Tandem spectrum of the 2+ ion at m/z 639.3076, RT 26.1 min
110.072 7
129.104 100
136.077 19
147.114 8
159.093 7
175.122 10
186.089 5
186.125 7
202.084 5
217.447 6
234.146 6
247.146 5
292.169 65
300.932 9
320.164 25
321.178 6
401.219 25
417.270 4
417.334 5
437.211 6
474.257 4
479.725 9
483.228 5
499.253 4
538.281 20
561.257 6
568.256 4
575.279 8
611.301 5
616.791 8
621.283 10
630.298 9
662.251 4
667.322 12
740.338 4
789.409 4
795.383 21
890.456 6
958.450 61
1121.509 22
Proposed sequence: (+57.02)-VYYQEHPER [moderate]
Precursor neutral mass: 1276.601 Da
Assignments:
110.072 7 Imm-H
129.104 100 a1
136.077 19 Imm-Y
147.114 8 n/a
159.093 7 n/a
175.122 10 y1
186.089 5 n/a
186.125 7 n/a
202.084 5 n/a
217.447 6 n/a
234.146 6 n/a
247.146 5 n/a
292.169 65 a2
300.932 9 n/a
320.164 25 b2
321.178 6 n/a
401.219 25 y3
417.270 4 n/a
417.334 5 n/a
437.211 6 n/a
474.257 4 n/a
479.725 9 y7++
483.228 5 b3
499.253 4 n/a
538.281 20 y4
561.257 6 y8++
568.256 4 n/a
575.279 8 n/a
611.301 5 n/a
616.791 8 n/a
621.283 10 n/a
630.298 9 p-H2O++
662.251 4 n/a
667.322 12 y5
740.338 4 b5
789.409 4 n/a
795.383 21 y6
890.456 6 n/a
958.450 61 y7
1121.509 22 y8

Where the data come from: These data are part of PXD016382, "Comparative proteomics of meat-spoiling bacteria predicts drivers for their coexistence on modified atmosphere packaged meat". Sample details: material: bacterial cells; medium: meat simulation medium; time: exponential growth phase. Protein digestion was performed with trypsin. Instrument and fragmentation method: Q Exactive HF-X, HCD.